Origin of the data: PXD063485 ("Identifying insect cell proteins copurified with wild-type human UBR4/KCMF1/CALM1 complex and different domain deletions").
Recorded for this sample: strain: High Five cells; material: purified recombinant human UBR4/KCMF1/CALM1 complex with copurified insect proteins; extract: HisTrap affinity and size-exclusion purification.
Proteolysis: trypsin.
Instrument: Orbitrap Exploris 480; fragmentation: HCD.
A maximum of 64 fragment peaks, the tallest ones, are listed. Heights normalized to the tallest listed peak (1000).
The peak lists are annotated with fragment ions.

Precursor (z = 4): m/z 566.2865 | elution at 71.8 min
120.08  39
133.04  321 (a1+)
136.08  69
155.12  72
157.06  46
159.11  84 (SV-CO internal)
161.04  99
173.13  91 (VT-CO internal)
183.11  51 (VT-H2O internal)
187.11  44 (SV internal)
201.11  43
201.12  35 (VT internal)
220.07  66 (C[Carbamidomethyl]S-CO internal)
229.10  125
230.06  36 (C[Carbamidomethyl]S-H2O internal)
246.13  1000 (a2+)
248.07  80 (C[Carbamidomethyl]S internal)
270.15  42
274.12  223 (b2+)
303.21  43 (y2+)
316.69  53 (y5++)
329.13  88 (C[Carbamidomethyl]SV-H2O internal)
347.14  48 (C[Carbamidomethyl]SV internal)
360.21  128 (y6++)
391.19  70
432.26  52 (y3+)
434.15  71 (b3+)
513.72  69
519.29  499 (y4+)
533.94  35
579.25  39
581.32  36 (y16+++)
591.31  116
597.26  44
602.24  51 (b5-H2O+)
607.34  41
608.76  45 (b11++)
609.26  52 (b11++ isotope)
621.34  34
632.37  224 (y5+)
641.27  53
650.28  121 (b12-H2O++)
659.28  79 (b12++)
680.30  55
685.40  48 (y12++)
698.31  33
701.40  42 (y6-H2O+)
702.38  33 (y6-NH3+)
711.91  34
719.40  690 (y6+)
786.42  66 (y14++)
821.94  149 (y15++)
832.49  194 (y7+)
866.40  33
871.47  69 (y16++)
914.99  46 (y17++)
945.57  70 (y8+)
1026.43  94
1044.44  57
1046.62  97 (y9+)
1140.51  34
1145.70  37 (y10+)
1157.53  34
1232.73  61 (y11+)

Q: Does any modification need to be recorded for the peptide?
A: Yes, the peptide bears carbamidomethylation on C1 and carbamidomethylation on C3.

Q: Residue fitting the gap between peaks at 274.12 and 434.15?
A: Between the peaks lies a gap of 160.03, matching cysteine (C) with carbamidomethylation, for which the residue mass is 160.03.

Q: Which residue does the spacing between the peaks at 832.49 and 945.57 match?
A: That is a gap of 113.08, so it matches leucine or isoleucine (L/I) (residue mass 113.08).

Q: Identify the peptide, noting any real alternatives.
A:
1. C[Carbamidomethyl]IC[Carbamidomethyl]SVASDHSVTLLSLSERK, almost certain

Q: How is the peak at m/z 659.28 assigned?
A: Identity of m/z 659.28: b12++ - the first 12 residues (CICSVASDHSVT), charge 2+.